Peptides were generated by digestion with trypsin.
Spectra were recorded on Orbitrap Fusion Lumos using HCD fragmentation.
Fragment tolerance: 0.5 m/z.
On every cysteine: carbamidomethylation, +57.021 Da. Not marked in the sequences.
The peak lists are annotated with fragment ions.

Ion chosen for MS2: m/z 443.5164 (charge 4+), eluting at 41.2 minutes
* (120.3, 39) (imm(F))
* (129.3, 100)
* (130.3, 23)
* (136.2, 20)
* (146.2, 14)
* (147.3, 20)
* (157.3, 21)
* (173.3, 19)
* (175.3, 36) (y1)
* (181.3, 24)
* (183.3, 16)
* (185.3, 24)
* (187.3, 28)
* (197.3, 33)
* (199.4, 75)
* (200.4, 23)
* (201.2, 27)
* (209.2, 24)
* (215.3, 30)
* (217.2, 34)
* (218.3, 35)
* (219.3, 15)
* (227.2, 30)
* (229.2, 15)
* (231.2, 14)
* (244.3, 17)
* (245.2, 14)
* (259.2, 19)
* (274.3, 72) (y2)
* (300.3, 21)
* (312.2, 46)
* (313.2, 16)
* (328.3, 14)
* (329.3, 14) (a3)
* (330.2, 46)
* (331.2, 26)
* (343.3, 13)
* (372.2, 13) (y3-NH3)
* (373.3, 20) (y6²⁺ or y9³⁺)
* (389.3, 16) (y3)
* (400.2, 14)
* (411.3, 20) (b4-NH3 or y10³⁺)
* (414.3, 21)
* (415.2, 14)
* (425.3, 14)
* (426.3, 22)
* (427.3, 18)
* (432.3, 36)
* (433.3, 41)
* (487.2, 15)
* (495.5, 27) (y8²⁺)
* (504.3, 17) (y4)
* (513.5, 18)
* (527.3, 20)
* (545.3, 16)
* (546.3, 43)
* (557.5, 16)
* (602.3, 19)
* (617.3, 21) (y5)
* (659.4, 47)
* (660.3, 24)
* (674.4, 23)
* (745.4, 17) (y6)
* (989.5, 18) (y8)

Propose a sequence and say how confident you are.
KIDAIIKPFKLDDVR [firm, 99%]

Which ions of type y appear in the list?
y1, y2, y3, y4, y5, y6 and y8.

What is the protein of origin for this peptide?
Nitrogen regulatory protein P-II 1 (glnB, P0A9Z3), residues 3 to 17.

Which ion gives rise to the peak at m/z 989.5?
m/z 989.5 corresponds to y8, i.e. the last 8 residues (PFKLDDVR), charge 1+.